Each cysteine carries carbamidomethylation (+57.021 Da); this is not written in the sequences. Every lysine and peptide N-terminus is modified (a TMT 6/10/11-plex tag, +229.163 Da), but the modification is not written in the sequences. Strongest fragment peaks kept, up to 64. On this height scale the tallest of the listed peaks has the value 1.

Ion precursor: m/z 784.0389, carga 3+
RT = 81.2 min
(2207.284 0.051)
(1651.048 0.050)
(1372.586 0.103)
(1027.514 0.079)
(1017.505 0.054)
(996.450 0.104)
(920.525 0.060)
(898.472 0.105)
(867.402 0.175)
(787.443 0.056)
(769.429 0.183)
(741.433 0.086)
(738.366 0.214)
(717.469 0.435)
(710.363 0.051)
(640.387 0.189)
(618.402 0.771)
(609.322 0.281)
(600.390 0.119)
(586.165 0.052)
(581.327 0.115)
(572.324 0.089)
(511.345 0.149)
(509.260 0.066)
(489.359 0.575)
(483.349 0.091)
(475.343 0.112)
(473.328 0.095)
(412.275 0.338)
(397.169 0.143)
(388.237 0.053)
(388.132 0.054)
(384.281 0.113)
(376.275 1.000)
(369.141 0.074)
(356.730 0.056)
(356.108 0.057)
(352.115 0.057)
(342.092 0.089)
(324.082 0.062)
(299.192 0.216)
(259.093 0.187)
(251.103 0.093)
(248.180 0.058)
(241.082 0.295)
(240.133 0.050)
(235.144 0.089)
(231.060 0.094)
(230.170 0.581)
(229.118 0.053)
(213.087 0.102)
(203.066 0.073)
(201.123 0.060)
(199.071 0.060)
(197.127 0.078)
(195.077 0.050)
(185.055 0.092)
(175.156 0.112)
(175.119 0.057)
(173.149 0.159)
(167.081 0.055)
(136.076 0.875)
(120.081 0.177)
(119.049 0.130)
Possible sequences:
1. S[+79.9663]IVEEEEDDDYVELK | near certain, 99%
Molecular formula: C93[13C]8H159N18[15N]2O41P
Mass error: +1.3 ppm
Protein match: Lipopolysaccharide-responsive and beige-like anchor protein (LRBA, P50851)
Residues: 1100-1114
Protein's organism: Homo sapiens
What each peak is:
(2207.284 0.051) [?]
(1651.048 0.050) [?]
(1372.586 0.103) [b10-98]
(1027.514 0.079) [b7-98]
(1017.505 0.054) [?]
(996.450 0.104) [b6]
(920.525 0.060) [?]
(898.472 0.105) [b6-98]
(867.402 0.175) [b5]
(787.443 0.056) [?]
(769.429 0.183) [b5-98]
(741.433 0.086) [?]
(738.366 0.214) [b4]
(717.469 0.435) [y4]
(710.363 0.051) [a4]
(640.387 0.189) [b4-98]
(618.402 0.771) [y3]
(609.322 0.281) [b3]
(600.390 0.119) [y3-18]
(586.165 0.052) [?]
(581.327 0.115) [a3]
(572.324 0.089) [?]
(511.345 0.149) [b3-98]
(509.260 0.066) [?]
(489.359 0.575) [y2]
(483.349 0.091) [?]
(475.343 0.112) [?]
(473.328 0.095) [?]
(412.275 0.338) [b2-98]
(397.169 0.143) [b1]
(388.237 0.053) [?]
(388.132 0.054) [internal EEE]
(384.281 0.113) [?]
(376.275 1.000) [y1]
(369.141 0.074) [?]
(356.730 0.056) [?]
(356.108 0.057) [?]
(352.115 0.057) [?]
(342.092 0.089) [?]
(324.082 0.062) [?]
(299.192 0.216) [?]
(259.093 0.187) [internal EE]
(251.103 0.093) [?]
(248.180 0.058) [?]
(241.082 0.295) [internal EE-18]
(240.133 0.050) [?]
(235.144 0.089) [?]
(231.060 0.094) [internal DD]
(230.170 0.581) [intact tag]
(229.118 0.053) [internal VE]
(213.087 0.102) [?]
(203.066 0.073) [internal DD-28]
(201.123 0.060) [internal VE-28]
(199.071 0.060) [?]
(197.127 0.078) [?]
(195.077 0.050) [?]
(185.055 0.092) [?]
(175.156 0.112) [?]
(175.119 0.057) [?]
(173.149 0.159) [?]
(167.081 0.055) [?]
(136.076 0.875) [Y immonium]
(120.081 0.177) [?]
(119.049 0.130) [?]

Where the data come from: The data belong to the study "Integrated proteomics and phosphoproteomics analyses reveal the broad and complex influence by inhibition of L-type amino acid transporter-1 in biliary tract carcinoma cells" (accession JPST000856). Origin (species): Homo sapiens. Experimental condition: strain: KKU-055; material: biliary tract cancer cells; extract: IMAC phosphopeptide enrichment. The enzyme used for digestion was trypsin. The experiment used Q Exactive as its mass spectrometer.